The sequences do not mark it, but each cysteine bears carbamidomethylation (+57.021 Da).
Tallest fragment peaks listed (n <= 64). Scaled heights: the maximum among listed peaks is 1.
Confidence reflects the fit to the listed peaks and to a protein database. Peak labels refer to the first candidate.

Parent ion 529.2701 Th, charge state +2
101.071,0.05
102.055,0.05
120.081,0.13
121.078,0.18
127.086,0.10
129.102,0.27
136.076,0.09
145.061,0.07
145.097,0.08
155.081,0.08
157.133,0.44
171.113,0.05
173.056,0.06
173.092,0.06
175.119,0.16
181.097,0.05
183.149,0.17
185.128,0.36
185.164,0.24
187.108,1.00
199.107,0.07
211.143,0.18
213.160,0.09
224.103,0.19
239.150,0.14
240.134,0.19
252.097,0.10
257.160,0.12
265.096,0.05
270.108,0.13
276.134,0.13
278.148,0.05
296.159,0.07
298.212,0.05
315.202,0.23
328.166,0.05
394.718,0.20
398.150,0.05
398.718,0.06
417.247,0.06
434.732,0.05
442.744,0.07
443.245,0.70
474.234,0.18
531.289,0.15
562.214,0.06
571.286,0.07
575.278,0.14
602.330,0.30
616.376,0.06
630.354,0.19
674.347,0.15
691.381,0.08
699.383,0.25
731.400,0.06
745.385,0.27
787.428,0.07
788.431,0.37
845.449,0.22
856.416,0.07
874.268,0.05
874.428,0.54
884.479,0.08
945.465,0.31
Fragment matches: 187.108 (y2) | 315.202 (y3) | 691.381 (y6) | 788.431 (y7) | 394.718 (y7 2+) | 443.245 (y8 2+) | 173.056 (b2) | 270.108 (b3) | 674.347 (y6-NH3) | 434.732 (y8-NH3 2+) | 252.097 (b3-H2O) | 145.061 (a2) | 278.148 (internal PPT-H2O) | 296.159 (internal PPT) | 474.234 (internal PTFQ) | 571.286 (internal PPTFQ) | 602.330 (internal PTFQK) | 699.383 (internal PPTFQK) | 101.071 (Q immonium) | 120.081 (F immonium)
Peptide: DGPPTFQKPA
Reliability: confident, 98%
Not ruled out: none found
Modifications: none | Elemental formula: C48H72N12O15 | Calculated mass: 1056.5240 Da | Bond coverage: 5 of 9 | Cleavage: one end was not made by the enzyme | Residues whose order the peaks leave open: D1-G2, T5-Q7, P9-A10

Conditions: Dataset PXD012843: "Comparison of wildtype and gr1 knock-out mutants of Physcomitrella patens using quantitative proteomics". The sample comes from Physcomitrium patens. Recorded for this sample: material: protonema; treatment: high light; time: 1 h; mixed genotypes: wild type background (plastid roGFP2 sensor line) and gr1 knockout. The enzyme used for digestion was trypsin. The mass spectrometer used was Q Exactive, with HCD as the fragmentation method.